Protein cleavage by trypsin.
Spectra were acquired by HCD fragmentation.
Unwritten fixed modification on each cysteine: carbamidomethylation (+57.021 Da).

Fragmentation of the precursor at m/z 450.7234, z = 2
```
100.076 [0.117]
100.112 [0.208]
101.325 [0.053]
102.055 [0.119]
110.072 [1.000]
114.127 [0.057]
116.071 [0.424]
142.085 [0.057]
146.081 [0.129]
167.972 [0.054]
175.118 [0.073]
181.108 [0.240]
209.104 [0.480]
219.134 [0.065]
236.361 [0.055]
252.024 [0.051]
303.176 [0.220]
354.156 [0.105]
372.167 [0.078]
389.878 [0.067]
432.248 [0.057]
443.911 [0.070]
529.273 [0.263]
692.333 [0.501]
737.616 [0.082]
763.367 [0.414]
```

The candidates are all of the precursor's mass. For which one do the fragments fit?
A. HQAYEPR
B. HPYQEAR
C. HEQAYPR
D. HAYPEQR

D fits best. Matching b and y ions: 2 for A, 2 for B, 2 for C and 7 for D.

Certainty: good
What each peak is: 102.055 [E immonium], 110.072 [H immonium], 175.118 [y1], 181.108 [a2], 209.104 [b2], 303.176 [y2], 354.156 [b3-H2O], 372.167 [b3], 529.273 [y4], 692.333 [y5], 763.367 [y6]